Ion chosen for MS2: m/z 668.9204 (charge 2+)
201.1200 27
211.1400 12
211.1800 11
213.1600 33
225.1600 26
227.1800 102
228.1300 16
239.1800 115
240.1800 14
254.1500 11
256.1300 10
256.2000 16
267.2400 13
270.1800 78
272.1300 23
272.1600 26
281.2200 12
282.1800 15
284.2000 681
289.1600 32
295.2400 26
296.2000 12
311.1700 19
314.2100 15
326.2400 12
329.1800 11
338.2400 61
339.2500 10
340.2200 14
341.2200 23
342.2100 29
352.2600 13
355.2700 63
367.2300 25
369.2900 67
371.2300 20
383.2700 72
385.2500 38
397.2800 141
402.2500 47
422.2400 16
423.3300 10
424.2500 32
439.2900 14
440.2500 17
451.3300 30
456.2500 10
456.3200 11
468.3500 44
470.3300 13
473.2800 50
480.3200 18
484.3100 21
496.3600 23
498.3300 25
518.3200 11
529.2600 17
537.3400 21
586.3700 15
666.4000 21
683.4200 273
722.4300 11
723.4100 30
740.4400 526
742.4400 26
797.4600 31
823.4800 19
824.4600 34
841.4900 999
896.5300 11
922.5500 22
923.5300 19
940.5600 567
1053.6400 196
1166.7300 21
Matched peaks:
y2: 289.1600
y3: 402.2500
y4: 473.2800
y5: 586.3700
y6: 683.4200
y6(2+): 342.2100
y7: 740.4400
y8: 841.4900
y9: 940.5600
y10: 1053.6400
y11: 1166.7300
b3: 284.2000
b4: 397.2800
y2-NH3: 272.1300
y4-NH3: 456.2500
y6-NH3: 666.4000
y7-NH3: 723.4100
y8-H2O: 823.4800
y8-NH3: 824.4600
y9-H2O: 922.5500
y9-NH3: 923.5300
y10-H2O(2+): 518.3200
a3: 256.2000
int LV: 213.1600
int TGP: 256.1300
int PLA: 282.1800
int LVT: 314.2100
int LVTG: 371.2300
Peptide call: GLLLVTGPLALNR (0.99)
Mods: none
Molecular formula: C61H109N17O16
Calculated mass: 1335.8238 Da
Intensity explained: 75%
Termini: one end was not made by the enzyme
Order taken from the database: G1-L2, N12-R13

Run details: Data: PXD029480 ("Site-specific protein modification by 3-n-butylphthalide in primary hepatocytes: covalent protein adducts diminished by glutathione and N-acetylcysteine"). Derived from Rattus norvegicus. Digest: trypsin. MS/MS acquired on Q Exactive HF-X.